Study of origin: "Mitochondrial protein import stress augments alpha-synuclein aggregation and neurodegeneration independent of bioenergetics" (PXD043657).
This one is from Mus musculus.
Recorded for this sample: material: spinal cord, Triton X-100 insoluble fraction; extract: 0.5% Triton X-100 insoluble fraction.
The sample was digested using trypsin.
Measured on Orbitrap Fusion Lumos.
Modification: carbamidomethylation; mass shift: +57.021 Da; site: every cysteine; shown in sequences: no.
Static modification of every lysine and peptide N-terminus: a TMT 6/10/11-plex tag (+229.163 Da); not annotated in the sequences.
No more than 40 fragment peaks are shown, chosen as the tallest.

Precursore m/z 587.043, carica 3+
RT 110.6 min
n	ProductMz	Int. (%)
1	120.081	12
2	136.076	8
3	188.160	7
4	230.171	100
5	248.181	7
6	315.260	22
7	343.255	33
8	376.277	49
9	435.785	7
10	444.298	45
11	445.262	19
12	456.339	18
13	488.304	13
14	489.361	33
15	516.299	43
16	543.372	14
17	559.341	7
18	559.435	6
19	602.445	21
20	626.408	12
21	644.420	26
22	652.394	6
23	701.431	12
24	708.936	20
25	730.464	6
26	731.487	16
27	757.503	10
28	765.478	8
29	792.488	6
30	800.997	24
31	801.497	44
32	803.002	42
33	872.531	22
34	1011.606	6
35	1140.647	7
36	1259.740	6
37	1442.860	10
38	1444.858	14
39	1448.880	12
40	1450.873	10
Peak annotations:
376.277,y1
489.361,y2
602.445,y3
731.487,y4
444.298,y5++
652.394,y9++
708.936,y10++
343.255,b1
456.339,b2
543.372,b3
644.420,b4
757.503,b5
872.531,b6
435.785,y5-NH3++
626.408,b4-H2O
1011.606,b7-NH3
1140.647,b8-NH3
315.260,a1
230.171,whole tag
Proposed peptides:
1. ILSTIDRELLK: near certain
PTMs: only the fixed ones
Calculated mass: 1758.1021 Da
Matched intensity: 60%
Taxon: Mus musculus
Measured neutral mass: 1758.107 Da